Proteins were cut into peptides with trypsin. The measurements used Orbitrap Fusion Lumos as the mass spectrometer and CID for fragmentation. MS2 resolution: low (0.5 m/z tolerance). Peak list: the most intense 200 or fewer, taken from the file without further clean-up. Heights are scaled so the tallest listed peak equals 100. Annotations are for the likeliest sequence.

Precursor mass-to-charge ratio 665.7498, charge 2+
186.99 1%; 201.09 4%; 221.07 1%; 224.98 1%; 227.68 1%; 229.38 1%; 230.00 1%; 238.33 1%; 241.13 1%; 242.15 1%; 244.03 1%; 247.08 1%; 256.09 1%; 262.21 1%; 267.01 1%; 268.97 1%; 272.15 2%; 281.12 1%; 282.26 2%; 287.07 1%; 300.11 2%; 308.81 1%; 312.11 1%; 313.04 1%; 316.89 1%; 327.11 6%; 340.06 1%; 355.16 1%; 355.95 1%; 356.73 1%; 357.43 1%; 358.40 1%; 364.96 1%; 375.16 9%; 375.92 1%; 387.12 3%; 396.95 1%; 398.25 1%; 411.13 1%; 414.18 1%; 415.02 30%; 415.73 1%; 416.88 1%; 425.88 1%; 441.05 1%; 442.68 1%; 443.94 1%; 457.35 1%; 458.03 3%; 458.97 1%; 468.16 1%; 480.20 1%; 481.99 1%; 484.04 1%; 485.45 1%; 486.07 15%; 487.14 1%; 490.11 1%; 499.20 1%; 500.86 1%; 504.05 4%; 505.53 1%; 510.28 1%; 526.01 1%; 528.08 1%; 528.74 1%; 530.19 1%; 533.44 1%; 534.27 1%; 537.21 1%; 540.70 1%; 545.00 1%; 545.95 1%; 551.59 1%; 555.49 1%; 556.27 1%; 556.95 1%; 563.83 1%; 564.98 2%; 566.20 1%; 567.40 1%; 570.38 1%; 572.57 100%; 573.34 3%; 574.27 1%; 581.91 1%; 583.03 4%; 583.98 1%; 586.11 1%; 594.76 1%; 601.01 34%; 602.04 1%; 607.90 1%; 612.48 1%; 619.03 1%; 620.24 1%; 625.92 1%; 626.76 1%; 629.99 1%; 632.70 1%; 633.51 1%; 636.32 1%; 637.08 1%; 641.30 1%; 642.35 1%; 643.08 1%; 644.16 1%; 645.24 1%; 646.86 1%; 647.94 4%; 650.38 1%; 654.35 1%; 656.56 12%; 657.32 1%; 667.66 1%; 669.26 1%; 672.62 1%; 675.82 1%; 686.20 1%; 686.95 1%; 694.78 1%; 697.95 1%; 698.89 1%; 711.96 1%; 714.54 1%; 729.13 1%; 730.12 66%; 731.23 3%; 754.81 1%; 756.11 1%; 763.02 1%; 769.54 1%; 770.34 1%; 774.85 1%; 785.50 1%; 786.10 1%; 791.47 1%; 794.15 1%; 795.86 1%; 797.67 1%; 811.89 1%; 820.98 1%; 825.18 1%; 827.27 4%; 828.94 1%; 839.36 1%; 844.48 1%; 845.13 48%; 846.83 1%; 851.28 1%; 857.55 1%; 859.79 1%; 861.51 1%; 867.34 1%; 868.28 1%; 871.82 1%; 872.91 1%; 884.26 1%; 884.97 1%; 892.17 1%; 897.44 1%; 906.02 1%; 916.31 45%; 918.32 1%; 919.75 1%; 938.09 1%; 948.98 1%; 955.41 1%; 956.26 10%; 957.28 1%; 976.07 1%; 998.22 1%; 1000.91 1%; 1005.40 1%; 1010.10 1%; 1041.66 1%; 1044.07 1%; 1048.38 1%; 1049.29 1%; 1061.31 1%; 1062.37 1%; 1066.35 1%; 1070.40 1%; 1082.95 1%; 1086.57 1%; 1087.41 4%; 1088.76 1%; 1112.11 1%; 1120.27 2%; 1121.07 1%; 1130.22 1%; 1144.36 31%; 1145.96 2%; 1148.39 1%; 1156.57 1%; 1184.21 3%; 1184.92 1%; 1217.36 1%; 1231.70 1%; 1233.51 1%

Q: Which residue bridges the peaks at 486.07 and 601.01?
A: Observed 114.94, residue mass 115.03, matched to aspartate (D).

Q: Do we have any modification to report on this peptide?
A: Yes, the following: N-ethylmaleimide on C3 and N-ethylmaleimide on C9.

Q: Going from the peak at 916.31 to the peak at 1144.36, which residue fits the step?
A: Measured gap 228.05 versus residue mass 228.06: a match to cysteine (C) with N-ethylmaleimide.

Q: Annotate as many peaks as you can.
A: y(2) +C(nem)K (375.16), y(3) +E (504.05), y(5) +PE (730.12), y(6) +D (845.13), y(7) +A (916.31), y(8) +C(nem) (1144.36), y(8)++ (572.57), b(3) +GEC(nem) (415.02), b(4) +A (486.07), b(5) +D (601.01), b(8) +PEE (956.26), b(9) +C(nem) (1184.21), b(5)-H2O (583.03), a(3) (387.12), a(4) (458.03), precursor-H2O++ (656.56), b(4) isotope (487.14), b(5)-H2O isotope (583.98), b(5) isotope (602.04), y(5) isotope (731.23), b(8) isotope (957.28)

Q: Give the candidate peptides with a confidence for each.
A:
1. GEC(nem)ADPEEC(nem)K [0.99]

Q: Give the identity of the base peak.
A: For m/z 572.57, the assignment is y(8)++: the last 8 residues (CADPEECK), charge 2+.

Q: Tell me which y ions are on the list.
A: y2, y3, y5, y6, y7 and y8.

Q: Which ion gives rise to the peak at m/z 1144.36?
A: The ion y(8) accounts for m/z 1144.36: the last 8 residues (CADPEECK), charge 1+.